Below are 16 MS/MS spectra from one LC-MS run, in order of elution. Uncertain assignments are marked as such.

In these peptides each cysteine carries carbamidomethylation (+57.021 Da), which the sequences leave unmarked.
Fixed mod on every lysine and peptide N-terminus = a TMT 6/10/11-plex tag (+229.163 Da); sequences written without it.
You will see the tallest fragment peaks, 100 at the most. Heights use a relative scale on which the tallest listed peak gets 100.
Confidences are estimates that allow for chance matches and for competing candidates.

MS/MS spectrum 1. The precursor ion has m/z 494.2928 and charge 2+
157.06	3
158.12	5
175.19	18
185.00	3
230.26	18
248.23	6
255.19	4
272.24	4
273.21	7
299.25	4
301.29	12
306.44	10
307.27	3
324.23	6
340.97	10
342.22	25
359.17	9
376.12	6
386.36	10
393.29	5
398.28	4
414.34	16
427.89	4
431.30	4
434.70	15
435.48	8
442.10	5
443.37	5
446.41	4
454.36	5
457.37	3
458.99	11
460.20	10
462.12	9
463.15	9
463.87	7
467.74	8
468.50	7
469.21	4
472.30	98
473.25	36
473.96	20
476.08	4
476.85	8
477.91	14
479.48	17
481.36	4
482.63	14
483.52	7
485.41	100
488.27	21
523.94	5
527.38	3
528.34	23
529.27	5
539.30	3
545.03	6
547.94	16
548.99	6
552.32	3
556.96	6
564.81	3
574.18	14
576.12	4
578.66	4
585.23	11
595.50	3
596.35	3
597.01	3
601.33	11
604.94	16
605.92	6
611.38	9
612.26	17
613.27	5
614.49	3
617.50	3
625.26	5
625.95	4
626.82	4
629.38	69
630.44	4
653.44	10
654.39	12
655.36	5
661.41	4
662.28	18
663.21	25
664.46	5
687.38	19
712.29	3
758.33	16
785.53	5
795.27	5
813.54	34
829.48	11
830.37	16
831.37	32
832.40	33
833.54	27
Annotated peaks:
158.12: y1-NH3
175.19: y1
273.21: a1
301.29: b1
342.22: y3-NH3
359.17: y3
386.36: a2
414.34: b2
485.41: precursor-H2O++
528.34: b3
529.27: b3 isotope
574.18: y5
611.38: b4-H2O
629.38: b4
630.44: b4 isotope
687.38: y6
813.54: b6
Rank 1: ALNTPSR
Probability correct: 0.60
Measured neutral mass: 986.571 Da

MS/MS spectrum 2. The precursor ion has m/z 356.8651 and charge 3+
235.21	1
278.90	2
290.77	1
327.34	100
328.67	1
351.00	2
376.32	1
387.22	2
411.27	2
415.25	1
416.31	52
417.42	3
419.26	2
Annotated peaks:
327.34: y5++
416.31: b2
417.42: b2 isotope
419.26: y3
Rank 1: ADPHFPR
Probability correct: 0.30
Measured neutral mass: 1067.573 Da

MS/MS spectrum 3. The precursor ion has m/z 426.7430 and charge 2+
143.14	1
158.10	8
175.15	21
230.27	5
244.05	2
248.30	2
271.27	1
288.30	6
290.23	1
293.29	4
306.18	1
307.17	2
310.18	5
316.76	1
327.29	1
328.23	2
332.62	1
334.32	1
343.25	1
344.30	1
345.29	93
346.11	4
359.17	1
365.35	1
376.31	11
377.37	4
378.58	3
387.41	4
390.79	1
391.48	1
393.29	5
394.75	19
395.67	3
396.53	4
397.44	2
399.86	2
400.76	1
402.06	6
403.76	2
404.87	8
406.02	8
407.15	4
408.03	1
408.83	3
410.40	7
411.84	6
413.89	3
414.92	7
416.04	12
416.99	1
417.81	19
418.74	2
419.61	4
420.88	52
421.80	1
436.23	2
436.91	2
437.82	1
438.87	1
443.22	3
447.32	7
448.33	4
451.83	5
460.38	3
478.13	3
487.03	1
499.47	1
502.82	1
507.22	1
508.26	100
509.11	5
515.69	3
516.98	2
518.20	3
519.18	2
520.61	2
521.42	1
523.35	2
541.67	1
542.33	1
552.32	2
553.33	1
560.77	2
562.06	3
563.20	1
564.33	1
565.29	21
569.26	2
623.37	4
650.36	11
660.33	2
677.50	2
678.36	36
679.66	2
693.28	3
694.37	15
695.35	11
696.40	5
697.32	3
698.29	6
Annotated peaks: no ion series assigned
Rank 1: unidentified
Measured neutral mass: 851.471 Da

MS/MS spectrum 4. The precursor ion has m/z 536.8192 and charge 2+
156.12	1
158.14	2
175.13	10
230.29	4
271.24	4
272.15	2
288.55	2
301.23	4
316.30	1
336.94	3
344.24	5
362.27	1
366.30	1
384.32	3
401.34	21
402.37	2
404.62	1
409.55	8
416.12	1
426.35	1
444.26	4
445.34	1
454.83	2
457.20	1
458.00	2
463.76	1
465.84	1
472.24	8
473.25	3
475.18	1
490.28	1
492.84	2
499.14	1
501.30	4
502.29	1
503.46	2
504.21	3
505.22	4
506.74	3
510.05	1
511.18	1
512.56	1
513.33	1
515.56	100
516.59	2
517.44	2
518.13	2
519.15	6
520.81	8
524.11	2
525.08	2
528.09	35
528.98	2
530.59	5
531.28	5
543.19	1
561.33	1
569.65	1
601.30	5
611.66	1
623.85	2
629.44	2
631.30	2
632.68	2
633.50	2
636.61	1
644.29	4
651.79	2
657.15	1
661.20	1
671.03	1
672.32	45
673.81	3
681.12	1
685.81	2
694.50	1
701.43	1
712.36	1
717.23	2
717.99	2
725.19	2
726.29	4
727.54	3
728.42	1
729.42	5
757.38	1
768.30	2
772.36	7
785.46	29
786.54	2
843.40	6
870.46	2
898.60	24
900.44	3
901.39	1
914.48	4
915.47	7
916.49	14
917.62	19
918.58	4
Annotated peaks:
158.14: y1-NH3
175.13: y1
271.24: y2-NH3
301.23: y5++
344.24: b1
384.32: y3-NH3
401.34: y3
402.37: y3 isotope
444.26: a2
472.24: b2
473.25: b2 isotope
528.09: precursor-H2O++
601.30: y5
672.32: b4
729.42: y6
785.46: b5
786.54: b5 isotope
898.60: b6
Rank 1: NQAELLR
Probability correct: 0.90
Precursor error: -0.1 ppm | Measured neutral mass: 1071.624 Da

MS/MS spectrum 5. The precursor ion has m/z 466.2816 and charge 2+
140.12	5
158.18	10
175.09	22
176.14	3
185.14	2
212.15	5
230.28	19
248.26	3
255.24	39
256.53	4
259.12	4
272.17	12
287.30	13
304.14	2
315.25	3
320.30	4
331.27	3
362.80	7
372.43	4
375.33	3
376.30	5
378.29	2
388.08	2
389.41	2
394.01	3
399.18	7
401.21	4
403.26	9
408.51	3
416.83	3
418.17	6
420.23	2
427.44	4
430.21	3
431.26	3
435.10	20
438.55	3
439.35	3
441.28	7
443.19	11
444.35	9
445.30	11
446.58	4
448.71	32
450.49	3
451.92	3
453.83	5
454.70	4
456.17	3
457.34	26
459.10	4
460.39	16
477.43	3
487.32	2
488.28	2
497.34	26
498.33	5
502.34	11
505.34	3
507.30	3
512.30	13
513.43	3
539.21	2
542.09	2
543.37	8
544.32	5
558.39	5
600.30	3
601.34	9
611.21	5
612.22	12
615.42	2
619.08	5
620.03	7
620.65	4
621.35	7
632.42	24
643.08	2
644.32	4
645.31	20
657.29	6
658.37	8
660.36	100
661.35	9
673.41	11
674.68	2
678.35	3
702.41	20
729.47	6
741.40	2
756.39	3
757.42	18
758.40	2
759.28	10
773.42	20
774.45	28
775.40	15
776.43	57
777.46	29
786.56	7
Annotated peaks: no ion series assigned
Rank 1: unidentified
Measured neutral mass: 930.549 Da

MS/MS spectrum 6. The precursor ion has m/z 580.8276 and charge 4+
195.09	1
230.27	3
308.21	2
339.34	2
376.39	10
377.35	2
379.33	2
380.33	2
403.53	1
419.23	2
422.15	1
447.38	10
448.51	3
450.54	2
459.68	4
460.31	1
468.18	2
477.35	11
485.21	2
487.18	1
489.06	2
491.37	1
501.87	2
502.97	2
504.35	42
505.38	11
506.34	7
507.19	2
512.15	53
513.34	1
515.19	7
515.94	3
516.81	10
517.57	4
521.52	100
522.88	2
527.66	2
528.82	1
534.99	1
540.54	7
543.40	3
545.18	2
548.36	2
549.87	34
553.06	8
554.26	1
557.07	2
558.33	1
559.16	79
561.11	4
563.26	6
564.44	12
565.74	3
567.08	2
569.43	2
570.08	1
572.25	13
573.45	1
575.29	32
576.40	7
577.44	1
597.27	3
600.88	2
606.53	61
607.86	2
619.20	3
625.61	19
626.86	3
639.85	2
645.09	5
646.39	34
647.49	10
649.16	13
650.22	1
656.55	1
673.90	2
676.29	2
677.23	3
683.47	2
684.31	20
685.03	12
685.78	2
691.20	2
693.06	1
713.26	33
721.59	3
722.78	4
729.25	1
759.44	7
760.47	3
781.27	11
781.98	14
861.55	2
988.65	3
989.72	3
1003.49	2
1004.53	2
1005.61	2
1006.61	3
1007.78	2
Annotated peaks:
376.39: y1
377.35: y1 isotope
447.38: y2
448.51: y2 isotope
477.35: y8++
504.35: y3
505.38: y3 isotope
516.81: b6++
521.52: b11+++
559.16: b12+++
575.29: y4
576.40: y4 isotope
606.53: b14+++
625.61: b15+++
645.09: y11++
646.39: y5
647.49: y5 isotope
649.16: b16+++
684.31: b9++
713.26: b10++
759.44: y6
760.47: y6 isotope
781.27: b11++
Rank 1: ATGTKDGYDGHLAAGAK
Probability correct: 0.98
Precursor error: +0.9 ppm | Measured neutral mass: 2319.281 Da

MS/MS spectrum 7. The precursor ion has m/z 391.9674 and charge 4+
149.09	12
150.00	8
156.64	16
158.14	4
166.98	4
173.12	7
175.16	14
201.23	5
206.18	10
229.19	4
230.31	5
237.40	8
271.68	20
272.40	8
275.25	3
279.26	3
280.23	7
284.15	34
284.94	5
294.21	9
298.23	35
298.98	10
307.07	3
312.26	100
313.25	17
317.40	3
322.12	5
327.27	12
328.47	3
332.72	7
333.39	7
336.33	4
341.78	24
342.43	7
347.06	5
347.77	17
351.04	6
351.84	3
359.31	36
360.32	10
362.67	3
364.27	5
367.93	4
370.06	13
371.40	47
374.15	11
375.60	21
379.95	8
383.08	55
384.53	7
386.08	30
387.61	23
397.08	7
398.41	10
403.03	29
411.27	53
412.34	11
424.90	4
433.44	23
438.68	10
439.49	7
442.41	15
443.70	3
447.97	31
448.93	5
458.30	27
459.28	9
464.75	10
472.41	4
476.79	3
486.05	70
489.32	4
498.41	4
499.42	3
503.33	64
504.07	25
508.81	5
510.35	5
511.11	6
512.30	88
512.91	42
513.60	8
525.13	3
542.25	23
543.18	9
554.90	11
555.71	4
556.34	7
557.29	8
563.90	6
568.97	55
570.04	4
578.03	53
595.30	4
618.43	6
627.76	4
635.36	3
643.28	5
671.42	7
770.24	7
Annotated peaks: no ion series assigned
Rank 1: none found
Measured neutral mass: 1563.840 Da

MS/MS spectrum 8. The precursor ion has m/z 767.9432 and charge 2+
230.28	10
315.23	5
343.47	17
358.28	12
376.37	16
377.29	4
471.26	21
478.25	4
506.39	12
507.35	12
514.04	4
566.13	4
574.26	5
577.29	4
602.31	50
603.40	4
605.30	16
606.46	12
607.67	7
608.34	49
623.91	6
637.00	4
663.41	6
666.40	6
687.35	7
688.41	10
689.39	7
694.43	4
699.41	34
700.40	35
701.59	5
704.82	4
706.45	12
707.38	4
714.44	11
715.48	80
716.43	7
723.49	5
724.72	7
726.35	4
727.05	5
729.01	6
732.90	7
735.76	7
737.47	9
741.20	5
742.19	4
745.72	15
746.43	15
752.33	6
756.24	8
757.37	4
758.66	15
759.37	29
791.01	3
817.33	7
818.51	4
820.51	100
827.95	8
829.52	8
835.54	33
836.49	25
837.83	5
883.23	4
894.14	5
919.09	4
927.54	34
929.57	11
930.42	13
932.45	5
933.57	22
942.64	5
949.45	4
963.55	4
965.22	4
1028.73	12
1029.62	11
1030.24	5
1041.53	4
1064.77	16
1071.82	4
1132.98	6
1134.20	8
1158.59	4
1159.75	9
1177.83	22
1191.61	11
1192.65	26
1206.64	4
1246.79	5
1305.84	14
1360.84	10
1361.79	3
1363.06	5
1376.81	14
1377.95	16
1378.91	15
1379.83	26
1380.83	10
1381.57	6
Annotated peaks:
358.28: b1
376.37: y1
377.29: y1 isotope
471.26: b2
574.26: a3
602.31: b3
603.40: b3 isotope
608.34: y3
706.45: y4-NH3
707.38: y4-NH3 isotope
715.48: b4
716.43: b4 isotope
723.49: y4
820.51: y5
927.54: b6
933.57: y6
1028.73: b7
1064.77: y7
1159.75: b8 or y8-H2O
1177.83: y8
Rank 1: QLMIPDTMK
Probability correct: 0.95
Precursor error: +3.5 ppm | Measured neutral mass: 1533.872 Da

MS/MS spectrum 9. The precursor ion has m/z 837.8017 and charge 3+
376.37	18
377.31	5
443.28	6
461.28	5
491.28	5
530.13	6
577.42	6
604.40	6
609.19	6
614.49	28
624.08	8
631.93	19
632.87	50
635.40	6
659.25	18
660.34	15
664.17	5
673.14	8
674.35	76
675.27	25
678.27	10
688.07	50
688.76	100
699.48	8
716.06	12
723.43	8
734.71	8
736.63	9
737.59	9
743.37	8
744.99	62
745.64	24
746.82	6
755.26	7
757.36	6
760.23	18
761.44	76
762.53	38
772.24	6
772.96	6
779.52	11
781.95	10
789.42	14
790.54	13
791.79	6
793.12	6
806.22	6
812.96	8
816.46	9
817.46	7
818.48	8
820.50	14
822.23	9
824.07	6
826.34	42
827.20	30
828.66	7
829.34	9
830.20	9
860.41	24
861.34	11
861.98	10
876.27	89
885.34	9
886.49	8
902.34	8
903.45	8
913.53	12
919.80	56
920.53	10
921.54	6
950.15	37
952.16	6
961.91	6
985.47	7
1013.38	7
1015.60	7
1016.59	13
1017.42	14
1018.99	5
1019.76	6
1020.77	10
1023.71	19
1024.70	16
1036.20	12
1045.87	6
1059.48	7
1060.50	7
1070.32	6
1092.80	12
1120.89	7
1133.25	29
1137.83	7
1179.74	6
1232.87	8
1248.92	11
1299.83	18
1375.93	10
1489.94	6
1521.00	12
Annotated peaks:
376.37: y1
377.31: y1 isotope
577.42: y3
631.93: b9++
674.35: y4
675.27: y4 isotope
688.76: b10++
699.48: b4
737.59: y11-H2O++
743.37: y5-H2O
744.99: b11++
761.44: y5
762.53: y5 isotope
826.34: b12++
860.41: y6
861.34: y6 isotope
876.27: b13++
919.80: b14++
1020.77: y16++
1023.71: y7
1375.93: b10
Rank 1: ELNIGTYQNIIYVSPSNK
Probability correct: 0.90
Precursor error: +1.8 ppm | Measured neutral mass: 2510.383 Da

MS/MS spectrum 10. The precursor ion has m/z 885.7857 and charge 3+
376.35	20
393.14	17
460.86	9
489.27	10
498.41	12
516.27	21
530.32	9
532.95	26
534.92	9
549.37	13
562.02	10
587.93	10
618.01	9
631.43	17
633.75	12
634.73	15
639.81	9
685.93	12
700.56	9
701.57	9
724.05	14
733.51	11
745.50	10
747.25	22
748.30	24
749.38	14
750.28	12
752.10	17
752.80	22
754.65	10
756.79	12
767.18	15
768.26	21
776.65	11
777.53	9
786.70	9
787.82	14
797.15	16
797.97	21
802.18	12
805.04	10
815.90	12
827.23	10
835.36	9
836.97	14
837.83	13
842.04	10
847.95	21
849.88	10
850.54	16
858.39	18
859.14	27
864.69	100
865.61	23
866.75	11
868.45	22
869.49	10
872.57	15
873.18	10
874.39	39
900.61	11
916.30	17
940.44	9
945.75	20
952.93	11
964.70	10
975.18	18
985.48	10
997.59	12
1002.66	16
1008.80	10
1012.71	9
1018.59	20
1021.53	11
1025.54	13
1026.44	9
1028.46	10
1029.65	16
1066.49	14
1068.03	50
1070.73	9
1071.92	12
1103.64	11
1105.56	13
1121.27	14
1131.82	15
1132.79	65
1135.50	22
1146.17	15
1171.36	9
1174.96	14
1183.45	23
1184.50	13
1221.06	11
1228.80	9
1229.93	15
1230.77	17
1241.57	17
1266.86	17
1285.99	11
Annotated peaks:
393.14: b1
516.27: y4
685.93: y11++
700.56: b10++
815.90: y13++
1025.54: b7
1026.44: b7 isotope
1028.46: y8
1070.73: b16++
Rank 1: YFLATLSMENLDEM(ox)HVEVIR
Probability correct: 0.80
Measured neutral mass: 2654.335 Da

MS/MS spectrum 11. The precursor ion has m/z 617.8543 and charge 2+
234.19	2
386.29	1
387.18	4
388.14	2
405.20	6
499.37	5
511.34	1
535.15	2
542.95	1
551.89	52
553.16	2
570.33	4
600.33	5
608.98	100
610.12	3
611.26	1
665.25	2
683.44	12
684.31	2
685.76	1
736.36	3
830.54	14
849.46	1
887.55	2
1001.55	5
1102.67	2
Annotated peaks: no ion series assigned
Rank 1: not identified
Measured neutral mass: 1233.694 Da

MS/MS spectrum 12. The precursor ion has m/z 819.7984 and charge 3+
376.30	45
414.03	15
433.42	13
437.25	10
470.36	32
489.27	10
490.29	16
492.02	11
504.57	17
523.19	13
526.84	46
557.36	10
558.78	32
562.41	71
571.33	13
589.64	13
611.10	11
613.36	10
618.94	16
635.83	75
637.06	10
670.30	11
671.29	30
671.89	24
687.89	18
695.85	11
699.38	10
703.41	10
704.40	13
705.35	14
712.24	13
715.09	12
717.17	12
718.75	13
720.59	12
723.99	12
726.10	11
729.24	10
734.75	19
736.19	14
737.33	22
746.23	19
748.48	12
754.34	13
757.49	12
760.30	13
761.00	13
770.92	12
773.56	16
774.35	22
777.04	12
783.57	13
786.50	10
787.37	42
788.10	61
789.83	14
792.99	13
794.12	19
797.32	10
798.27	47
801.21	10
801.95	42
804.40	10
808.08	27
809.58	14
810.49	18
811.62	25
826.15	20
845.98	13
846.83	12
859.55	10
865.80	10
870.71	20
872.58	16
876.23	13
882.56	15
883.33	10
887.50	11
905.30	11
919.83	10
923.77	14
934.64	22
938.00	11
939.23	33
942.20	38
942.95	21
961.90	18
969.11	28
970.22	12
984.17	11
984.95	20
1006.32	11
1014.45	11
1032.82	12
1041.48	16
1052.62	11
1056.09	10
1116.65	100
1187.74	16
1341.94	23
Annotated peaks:
376.30: y1
470.36: b8++
558.78: y8++
562.41: b10++
635.83: b11++
671.29: b12++
703.41: y11++
748.48: y4
1052.62: b9
1116.65: y8
1187.74: y9
1341.94: b12
Rank 1: AGLGQVAILAFAPEAAEDQK
Probability correct: 0.90
Precursor error: +2.2 ppm | Measured neutral mass: 2456.373 Da

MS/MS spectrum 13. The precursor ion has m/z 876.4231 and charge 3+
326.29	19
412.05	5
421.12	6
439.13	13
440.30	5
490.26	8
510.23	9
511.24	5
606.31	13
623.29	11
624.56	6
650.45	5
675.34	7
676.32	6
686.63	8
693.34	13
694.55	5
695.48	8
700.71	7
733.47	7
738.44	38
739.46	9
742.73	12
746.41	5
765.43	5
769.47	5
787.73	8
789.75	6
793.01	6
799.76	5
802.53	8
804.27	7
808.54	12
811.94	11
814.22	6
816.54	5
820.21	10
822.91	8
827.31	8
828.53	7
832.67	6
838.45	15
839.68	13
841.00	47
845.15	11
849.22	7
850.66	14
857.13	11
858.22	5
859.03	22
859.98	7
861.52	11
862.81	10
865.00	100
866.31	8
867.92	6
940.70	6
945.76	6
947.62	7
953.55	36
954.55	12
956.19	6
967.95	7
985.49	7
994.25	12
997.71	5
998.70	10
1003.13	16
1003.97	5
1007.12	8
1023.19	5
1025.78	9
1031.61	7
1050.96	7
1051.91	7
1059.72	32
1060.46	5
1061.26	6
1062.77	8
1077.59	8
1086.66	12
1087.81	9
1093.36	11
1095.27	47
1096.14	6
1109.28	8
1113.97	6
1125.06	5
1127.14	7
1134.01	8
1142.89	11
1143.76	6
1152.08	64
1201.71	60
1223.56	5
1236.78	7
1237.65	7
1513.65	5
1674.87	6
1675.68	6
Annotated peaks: no ion series assigned
Rank 1: no reliable match
Measured neutral mass: 2626.247 Da

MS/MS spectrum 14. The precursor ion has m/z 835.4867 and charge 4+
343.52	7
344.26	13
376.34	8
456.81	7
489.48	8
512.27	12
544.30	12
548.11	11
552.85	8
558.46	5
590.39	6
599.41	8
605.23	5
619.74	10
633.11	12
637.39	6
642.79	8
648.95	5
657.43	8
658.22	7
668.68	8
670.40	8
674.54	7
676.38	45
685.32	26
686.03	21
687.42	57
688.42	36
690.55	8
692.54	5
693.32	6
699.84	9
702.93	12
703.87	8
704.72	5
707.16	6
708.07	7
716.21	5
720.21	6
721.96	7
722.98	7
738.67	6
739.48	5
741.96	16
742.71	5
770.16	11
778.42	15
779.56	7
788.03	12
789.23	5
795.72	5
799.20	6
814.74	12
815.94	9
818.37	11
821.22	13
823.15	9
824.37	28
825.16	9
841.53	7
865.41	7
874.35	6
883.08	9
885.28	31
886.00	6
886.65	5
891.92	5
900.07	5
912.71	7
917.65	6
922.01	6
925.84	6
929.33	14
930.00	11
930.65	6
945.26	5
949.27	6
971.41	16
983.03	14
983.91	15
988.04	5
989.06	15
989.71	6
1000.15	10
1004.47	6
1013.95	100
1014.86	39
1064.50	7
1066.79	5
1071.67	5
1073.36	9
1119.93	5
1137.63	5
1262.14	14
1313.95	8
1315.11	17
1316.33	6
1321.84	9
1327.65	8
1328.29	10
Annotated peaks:
344.26: b1
376.34: y1
489.48: y2
590.39: y3
657.43: y10++ or y13+++
687.42: y4
741.96: b11++
818.37: y5
929.33: y12++ or y20+++
1004.47: y7
1013.95: b13++
Rank 1: NPLNLELSQMLWKPLVGEMPTLK
Probability correct: 0.90
Precursor error: +1.9 ppm | Measured neutral mass: 3337.918 Da

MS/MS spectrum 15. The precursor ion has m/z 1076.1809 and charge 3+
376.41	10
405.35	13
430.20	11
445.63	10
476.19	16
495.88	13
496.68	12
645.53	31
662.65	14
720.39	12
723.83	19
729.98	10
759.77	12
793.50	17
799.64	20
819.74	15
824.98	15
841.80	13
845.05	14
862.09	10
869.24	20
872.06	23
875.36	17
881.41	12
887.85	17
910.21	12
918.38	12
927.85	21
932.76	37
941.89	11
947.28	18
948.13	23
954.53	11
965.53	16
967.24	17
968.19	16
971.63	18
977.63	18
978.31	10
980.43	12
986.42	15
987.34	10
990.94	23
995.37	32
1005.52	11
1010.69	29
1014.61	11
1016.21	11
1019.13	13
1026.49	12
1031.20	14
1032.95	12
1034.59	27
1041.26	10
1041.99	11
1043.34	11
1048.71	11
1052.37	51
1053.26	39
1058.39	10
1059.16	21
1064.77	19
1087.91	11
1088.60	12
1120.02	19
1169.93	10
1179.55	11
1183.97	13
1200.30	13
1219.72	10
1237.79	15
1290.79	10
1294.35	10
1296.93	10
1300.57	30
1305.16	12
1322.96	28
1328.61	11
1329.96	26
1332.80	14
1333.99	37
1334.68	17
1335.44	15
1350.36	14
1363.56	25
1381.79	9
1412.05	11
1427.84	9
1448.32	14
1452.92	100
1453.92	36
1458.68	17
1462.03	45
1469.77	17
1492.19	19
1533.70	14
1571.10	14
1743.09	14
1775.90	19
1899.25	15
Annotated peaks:
405.35: y3
476.19: y4
645.53: b10++
720.39: y6
793.50: b5
887.85: y15++
995.37: y8
1052.37: y9
1053.26: y9 isotope
1328.61: y11
1412.05: b23++
1452.92: b11
1453.92: b11 isotope
Rank 1: LVFGFPTQVAYPSMMYLGDCDEAVMR
Probability correct: 0.90
Precursor error: -0.0 ppm | Measured neutral mass: 3225.521 Da

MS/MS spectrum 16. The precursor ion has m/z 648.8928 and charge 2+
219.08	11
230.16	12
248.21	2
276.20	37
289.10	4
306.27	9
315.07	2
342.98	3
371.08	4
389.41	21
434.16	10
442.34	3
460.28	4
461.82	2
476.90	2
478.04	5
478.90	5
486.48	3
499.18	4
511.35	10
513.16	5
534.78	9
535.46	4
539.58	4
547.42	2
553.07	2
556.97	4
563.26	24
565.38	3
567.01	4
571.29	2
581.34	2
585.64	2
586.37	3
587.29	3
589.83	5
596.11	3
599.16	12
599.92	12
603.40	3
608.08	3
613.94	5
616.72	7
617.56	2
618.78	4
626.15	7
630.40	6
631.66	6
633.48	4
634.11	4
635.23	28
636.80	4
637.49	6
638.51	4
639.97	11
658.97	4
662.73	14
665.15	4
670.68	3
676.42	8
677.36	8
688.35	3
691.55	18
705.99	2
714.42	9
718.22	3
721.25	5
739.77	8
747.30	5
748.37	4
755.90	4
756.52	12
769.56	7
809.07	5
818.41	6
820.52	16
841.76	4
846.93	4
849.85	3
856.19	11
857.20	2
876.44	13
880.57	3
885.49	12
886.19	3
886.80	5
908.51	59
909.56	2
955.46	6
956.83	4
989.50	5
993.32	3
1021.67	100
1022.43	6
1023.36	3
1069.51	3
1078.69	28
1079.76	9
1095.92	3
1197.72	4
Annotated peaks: no ion series assigned
Rank 1: no confident match
Measured neutral mass: 1295.771 Da

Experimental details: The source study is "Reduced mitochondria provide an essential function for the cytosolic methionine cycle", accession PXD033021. Biological source: Paratrimastix pyriformis. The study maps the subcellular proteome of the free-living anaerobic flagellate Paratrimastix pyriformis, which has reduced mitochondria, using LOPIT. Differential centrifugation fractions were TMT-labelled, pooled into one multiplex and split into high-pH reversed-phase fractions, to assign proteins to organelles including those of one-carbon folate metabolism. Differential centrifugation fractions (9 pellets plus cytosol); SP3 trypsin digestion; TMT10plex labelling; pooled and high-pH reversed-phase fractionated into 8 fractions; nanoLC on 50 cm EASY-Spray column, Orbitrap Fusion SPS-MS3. Conditions of this sample: material: cells; tmt channels: differential centrifugation subcellular fractions (LOPIT). The protein sample was treated with trypsin for digestion. Spectra were recorded on Orbitrap Fusion using CID fragmentation. Low-resolution MS/MS; allow 0.5 m/z on fragment masses.